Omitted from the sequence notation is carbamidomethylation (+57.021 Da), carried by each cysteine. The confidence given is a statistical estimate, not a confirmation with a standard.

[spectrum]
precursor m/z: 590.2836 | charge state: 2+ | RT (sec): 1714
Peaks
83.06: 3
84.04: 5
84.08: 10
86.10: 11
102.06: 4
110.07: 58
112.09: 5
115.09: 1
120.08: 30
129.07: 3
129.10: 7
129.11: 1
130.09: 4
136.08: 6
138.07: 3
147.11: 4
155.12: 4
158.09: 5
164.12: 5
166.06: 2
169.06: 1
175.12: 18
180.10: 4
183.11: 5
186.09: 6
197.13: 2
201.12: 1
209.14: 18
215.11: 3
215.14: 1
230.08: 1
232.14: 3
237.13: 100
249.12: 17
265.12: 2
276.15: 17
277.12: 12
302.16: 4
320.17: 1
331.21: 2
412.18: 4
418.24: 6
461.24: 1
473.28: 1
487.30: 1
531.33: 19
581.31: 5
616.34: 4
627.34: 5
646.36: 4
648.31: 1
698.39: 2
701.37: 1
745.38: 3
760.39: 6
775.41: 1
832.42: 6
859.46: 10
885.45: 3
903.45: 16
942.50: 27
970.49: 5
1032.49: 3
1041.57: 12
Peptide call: FEASEEQALR
Certainty: 0.99
Modified residues: none
Mass error: -3.5 ppm
Bond coverage: 7 of 9
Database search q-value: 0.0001
Protein: ACP synthase (MXAN_4885, Q1D2T1)
Position in protein: 59-68
Species: Myxococcus xanthus
Ions assigned: [(84.04, "imm E-H2O"), (86.10, "imm L/I"), (102.06, "imm E"), (112.09, "imm R-NH3"), (120.08, "imm F"), (129.11, "imm R"), (158.09, "y1-NH3"), (175.12, "y1"), (249.12, "a2"), (277.12, "b2"), (487.30, "y4"), (616.34, "y5"), (745.38, "y6"), (832.42, "y7"), (885.45, "y8-H2O"), (903.45, "y8"), (1032.49, "y9")]

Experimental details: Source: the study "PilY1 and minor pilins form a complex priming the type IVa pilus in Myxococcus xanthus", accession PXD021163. The sample comes from Myxococcus xanthus DK 1622. Conditions of this sample: strain: DK1622 derivative. Digest: trypsin. For these measurements the instrument was Q Exactive.